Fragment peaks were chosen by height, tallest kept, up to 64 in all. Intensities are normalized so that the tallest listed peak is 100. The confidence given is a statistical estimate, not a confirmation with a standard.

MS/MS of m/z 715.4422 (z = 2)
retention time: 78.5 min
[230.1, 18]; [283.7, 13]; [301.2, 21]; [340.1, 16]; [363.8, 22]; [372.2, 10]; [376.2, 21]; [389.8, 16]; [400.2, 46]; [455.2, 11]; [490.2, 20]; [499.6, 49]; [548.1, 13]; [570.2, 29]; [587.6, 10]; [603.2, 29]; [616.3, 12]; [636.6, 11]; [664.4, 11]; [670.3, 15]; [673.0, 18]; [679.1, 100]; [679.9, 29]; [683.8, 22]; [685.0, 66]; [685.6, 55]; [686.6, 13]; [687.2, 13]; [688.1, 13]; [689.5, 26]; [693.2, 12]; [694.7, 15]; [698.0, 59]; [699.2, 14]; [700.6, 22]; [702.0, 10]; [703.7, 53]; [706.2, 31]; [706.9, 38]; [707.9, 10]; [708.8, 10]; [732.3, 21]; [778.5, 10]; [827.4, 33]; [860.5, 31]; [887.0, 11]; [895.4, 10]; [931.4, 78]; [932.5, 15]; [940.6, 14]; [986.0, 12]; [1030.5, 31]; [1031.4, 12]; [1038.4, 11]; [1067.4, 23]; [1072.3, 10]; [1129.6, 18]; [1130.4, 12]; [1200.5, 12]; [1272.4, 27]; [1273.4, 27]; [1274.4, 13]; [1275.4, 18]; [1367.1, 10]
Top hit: [TMT6plex]-AVVAQELNK[TMT6plex] [secure]
PTMs: a TMT 6/10/11-plex tag on the N-terminus and a TMT 6/10/11-plex tag on K9 | Mass error: -0.5 ppm | Bond coverage: 8 of 8 | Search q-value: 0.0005 | Source protein: Sorting nexin-19 (Snx19, Q6P4T1) | Position in protein: 808-816 | Neutral mass: 1428.870 Da | Order not fixed by the main ion series: none
Peak assignments:
b1: 301.2
a2: 372.2
y1: 376.2
b2: 400.2
y2: 490.2
b4: 570.2
y3: 603.2
parent-H2O^2: 706.2
y4: 732.3
b6: 827.4
y5: 860.5
y6: 931.4
y6 M+1: 932.5
b7: 940.6
y7: 1030.5
y7 M+1: 1031.4
y8: 1129.6
y8 M+1: 1130.4

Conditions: The study's record names Homo sapiens and Mus musculus. Recorded for this sample: material: hippocampus; tmt channels: Ubqln2 knockout and wild type littermates mixed; method: TMT10-plex SPS-MS3, Orbitrap Fusion; fraction: 8. The digestion used trypsin. Fragmented using CID. Expect fragment mass errors of up to 0.5 m/z.